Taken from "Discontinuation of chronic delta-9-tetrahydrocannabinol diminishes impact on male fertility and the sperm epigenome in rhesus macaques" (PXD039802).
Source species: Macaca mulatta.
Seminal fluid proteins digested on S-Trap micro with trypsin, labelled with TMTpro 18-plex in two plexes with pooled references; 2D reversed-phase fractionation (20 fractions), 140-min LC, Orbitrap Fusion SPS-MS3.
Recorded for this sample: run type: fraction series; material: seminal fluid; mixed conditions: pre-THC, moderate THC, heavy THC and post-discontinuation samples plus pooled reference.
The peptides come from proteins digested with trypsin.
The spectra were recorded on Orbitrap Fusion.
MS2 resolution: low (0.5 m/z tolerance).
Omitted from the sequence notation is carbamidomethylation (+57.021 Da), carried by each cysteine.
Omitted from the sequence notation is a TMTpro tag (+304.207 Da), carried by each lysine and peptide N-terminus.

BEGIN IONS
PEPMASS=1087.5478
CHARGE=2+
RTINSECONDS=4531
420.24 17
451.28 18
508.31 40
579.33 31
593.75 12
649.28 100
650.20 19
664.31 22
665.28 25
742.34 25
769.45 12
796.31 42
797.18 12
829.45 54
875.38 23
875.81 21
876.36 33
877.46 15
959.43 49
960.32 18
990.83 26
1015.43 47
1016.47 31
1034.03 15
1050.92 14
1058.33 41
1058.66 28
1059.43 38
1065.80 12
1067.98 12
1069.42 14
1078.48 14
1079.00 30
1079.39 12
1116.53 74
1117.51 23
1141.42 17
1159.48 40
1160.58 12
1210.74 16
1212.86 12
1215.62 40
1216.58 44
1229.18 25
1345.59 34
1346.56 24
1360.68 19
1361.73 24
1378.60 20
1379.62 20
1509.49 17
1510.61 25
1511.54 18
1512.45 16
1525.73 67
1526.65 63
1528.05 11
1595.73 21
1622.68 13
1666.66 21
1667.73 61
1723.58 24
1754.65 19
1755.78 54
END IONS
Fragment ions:
- y1 +K, 451.28
- y2 +G, 508.31
- y3 +A, 579.33
- y4 +Y, 742.34
- y5 +S, 829.45
- y7 +GE, 1015.43
- y8 +T, 1116.53
- y9 +V, 1215.62
- y10 +Y, 1378.60
- y11 +F, 1525.73
- b1 +D, 420.24
- b3 +ND, 649.28
- b4 +F, 796.31
- b5 +Y, 959.43
- b7 +VT, 1159.48
- b8 +G, 1216.58
- b9 +E, 1345.59
- b11 +SY, 1595.73
- b12 +A, 1666.66
- y10-H2O, 1360.68
- y10-NH3, 1361.73
- y12-H2O, 1622.68
- b7-H2O, 1141.42
- precursor-H2O^2+, 1078.48
- b3 isotope, 650.20
- b4 isotope, 797.18
- b5 isotope, 960.32
- y7 isotope, 1016.47
- y8 isotope, 1117.51
- b7 isotope, 1160.58
- b9 isotope, 1346.56
- y10 isotope, 1379.62
- y11 isotope, 1526.65
Match: DNDFYVTGESYAGK
Probability: 99%
Other contenders: none
Formula: C85[13C]14H146N18[15N]4O32; Monoisotopic mass: 2173.0825 Da; Mass error: -0.6 ppm; Matched intensity: 61%; Bonds covered: 12 of 13; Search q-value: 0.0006